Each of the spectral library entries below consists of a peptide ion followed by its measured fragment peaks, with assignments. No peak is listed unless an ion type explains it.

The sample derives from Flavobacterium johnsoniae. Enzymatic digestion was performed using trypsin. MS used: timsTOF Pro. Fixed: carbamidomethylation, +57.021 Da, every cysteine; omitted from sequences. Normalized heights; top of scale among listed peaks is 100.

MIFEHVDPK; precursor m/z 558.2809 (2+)
217.135 9 a2
244.163 29 y2
374.190 10 b3-18
595.327 8 y5
658.301 32 b5
706.351 3 y6-18
724.350 10 y6
739.365 4 b6-18
757.381 7 b6
853.417 9 y7-18
871.432 23 y7
872.396 100 b7
Confidence: 0.99

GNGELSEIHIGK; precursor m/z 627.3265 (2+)
340.126 26 b4-18
341.108 28 b4-17
358.140 34 b4
454.275 59 y4
541.795 82 y10^2+
567.362 26 y5
590.299 34 y11-17^2+
598.809 29 y11^2+
618.325 34 p-18^2+
618.825 96 p-17^2+
783.360 31 b8-17
783.434 100 y7
1025.559 47 y9
Confidence: 0.99